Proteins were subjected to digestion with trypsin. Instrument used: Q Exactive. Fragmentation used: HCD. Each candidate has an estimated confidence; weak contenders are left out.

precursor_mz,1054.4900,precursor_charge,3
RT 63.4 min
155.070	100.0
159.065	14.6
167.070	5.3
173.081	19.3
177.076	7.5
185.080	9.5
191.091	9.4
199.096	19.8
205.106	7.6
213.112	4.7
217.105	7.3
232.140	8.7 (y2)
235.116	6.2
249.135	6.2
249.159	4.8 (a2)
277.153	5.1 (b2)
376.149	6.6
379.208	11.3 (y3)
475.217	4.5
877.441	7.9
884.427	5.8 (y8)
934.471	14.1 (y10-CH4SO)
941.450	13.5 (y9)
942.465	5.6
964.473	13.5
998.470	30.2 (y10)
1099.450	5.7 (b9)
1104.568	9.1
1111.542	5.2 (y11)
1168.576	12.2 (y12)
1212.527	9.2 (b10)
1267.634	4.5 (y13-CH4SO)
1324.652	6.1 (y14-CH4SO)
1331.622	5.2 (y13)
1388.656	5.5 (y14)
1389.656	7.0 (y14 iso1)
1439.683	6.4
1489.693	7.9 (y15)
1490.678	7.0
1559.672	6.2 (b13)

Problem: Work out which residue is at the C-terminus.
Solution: R, arginine.

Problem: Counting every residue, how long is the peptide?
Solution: Residues: 29.

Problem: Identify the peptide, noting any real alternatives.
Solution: LYYGDDWEGLFEAITGYGLGGSSM[+15.9949]ALFGR, 0.99

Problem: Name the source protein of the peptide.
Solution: H(+)-exporting diphosphatase (LOC104216758, A0A1U7VAX0, Nicotiana sylvestris), residues 217 to 245 (other genes whose proteins hold it: 11).

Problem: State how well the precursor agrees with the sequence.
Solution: theoretical_mz=1054.4902; error=-0.2 ppm.

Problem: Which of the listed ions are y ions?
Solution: y2, y3, y8, y9, y10, y11, y12, y13, y14 and y15.

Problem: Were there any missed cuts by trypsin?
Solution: It has none.